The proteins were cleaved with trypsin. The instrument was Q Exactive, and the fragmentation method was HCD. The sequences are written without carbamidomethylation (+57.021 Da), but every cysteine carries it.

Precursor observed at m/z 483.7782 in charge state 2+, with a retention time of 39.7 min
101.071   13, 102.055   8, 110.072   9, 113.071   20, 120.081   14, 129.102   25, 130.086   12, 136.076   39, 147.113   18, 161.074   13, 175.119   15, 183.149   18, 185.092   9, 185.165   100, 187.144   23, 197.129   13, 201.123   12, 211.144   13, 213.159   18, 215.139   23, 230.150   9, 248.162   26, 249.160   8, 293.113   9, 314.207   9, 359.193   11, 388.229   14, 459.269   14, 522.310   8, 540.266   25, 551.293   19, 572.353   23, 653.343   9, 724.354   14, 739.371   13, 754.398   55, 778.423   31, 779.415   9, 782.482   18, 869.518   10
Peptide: LVTLYETK
Chance of being right: 99%
Other possibilities: none
Mods: none
Elemental formula: C45H75N9O14
Monoisotopic mass: 965.5433 Da
Explained intensity: 59%
Bond coverage: 5 of 7
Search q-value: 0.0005
Observed mass: 965.542 Da
Assignments: y1 +K at 147.113, y2 +T at 248.162, y4 +YE at 540.266, y5 +L at 653.343, y6 +T at 754.398, b2 +LV at 213.159, b3 +T at 314.207, y1-H2O at 129.102, y1-NH3 at 130.086, y2-H2O at 230.150, y3-H2O at 359.193, a2 at 185.165, internal-TL-CO at 187.144, internal-TL-H2O at 197.129, internal-VT at 201.123, internal-TL at 215.139, internal-YE at 293.113, imm E at 102.055, imm Y at 136.076